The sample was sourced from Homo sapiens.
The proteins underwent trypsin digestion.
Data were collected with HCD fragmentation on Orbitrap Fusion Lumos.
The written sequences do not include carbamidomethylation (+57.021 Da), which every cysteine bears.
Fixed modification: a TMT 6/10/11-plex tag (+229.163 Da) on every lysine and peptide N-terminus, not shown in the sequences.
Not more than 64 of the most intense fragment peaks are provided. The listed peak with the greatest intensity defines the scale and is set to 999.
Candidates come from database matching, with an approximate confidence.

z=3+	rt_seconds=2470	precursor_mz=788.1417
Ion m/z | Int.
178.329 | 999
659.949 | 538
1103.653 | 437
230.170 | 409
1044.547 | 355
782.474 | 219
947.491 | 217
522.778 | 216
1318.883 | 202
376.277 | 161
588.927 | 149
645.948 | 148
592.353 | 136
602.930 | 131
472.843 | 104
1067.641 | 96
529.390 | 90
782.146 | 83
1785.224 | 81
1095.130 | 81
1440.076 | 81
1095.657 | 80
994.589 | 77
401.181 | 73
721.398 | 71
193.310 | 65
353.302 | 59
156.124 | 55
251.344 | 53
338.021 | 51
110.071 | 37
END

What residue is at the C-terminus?
It is lysine (K).

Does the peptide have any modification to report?
No.

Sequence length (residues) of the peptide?
Residue count: 12.

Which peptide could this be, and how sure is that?
KKLFNPPEESEK, 99%

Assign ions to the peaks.
mz,ion
376.277,y1
592.353,y3
721.398,y4
947.491,y6
1044.547,y7
522.778,y7++
472.843,b2++
529.390,b3++
602.930,b4++
1318.883,b5
659.949,b5++
782.146,precursor-H2O+++
782.474,precursor-NH3+++
230.170,intact tag

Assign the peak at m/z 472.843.
m/z 472.843: b2++, the first 2 residues (KK), charge 2+.